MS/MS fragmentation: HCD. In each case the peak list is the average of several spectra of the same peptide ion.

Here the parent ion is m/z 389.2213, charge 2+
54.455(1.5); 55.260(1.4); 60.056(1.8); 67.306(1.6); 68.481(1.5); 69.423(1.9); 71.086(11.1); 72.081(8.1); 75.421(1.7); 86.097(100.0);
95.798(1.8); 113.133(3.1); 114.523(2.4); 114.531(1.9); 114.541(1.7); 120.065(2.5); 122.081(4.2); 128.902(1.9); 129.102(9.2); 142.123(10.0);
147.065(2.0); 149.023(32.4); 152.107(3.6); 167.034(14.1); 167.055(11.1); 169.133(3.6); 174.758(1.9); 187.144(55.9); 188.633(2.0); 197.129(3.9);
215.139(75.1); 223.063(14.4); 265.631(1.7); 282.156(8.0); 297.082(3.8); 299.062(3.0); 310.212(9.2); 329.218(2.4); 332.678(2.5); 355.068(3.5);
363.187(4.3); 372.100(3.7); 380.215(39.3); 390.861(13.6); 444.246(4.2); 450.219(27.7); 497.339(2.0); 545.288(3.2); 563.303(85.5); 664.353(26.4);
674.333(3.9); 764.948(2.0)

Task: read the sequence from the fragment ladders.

The neutral mass is 776.428 Da for the 2+ precursor at m/z 389.2213.

y ions: C-terminus first, starting mass water plus a proton (19.018):
y1 120.065: +101.047 = T
y3 363.187: +243.122 = a gap that fits D + K, or R + S (order open)
y4 450.219: +87.032 = S
y5 563.303: +113.084 = L/I
y6 664.353: +101.050 = T
From: last y ion; to: whole peptide (MH+); difference: 113.08 = L/I

Partial sequence: LTLS<gap 243.122>T. Any L could be I.

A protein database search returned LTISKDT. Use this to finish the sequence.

The gap of 243.122 is KD, calculated 243.122.
Calculated mass 776.428 Da; observed 776.428 Da.

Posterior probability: 0.98
Peak assignments: 86.10 is L/I immonium, 120.07 is y(1), 187.14 is a(2), 197.13 is b(2)-H2O, 215.14 is b(2), 282.16 is y(5)²⁺, 310.21 is b(3)-H2O, 329.22 is int. ISK, 332.68 is y(6)²⁺, 363.19 is y(3), 380.22 is p-H2O²⁺, 444.25 is int. ISKD, 450.22 is y(4), 545.29 is y(5)-H2O, 563.30 is y(5), 664.35 is y(6)